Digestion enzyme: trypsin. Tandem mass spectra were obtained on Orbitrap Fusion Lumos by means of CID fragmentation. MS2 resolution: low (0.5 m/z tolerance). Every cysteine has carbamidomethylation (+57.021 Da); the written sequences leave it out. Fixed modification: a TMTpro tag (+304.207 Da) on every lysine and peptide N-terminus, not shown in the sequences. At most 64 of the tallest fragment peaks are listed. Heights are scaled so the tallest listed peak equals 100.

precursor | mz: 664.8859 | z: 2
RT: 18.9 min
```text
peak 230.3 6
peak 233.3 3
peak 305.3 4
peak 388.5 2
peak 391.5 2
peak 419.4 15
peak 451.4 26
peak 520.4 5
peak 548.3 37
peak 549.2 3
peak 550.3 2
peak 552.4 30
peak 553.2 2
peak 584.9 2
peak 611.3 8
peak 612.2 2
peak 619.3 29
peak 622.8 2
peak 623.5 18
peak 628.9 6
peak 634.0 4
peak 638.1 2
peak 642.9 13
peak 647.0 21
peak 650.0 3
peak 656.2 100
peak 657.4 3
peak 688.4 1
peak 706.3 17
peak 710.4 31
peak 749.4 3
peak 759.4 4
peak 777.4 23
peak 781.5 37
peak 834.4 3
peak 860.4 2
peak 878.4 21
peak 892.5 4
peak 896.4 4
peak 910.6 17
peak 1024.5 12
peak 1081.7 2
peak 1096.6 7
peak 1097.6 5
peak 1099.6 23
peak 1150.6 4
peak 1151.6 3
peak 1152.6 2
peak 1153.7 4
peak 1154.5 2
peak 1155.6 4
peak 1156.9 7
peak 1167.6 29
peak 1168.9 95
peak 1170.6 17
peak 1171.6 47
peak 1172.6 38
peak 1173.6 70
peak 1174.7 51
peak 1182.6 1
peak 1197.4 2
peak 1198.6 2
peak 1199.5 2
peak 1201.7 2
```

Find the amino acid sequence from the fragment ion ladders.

With m/z 664.8859 and charge 2+, the precursor has a neutral mass of 1327.757 Da.

y ions in order from the C-terminus, measured from water plus a proton (19.018):
y1 451.4: +432.4 = K(+304.21)
y2 552.4: +101.0 = T
y3 623.5: +71.1 = A
y4 710.4: +86.9 = S
y5 781.5: +71.1 = A
y6 910.6: +129.1 = E
From the final y ion to the whole peptide (MH+): 418.2 = N with the terminal +304.21

From a start of one proton (1.007), the b ions read from the N-terminal end:
b1 419.4: +418.4 = N with the terminal +304.21
b2 548.3: +128.9 = E
b3 619.3: +71.0 = A
b4 706.3: +87.0 = S
b5 777.4: +71.1 = A
b6 878.4: +101.0 = T
Spacing between the final b ion and MH+ minus water: 432.4 = K(+304.21)

The peptide assignment is NEASATK, for which the calculated mass is 1327.759 Da.

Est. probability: 0.99
Labelled peaks:
656.2  prec-18^2+
548.3  b2
781.5  y5
710.4  y4
552.4  y2
619.3  b3
451.4  y1
777.4  b5
878.4  b6
623.5  y3
706.3  b4
910.6  y6
419.4  b1
520.4  a2
759.4  b5-18
892.5  y6-18
549.2  b2 M+1
749.4  a5
860.4  b6-18
553.2  y2 M+1
688.4  b4-18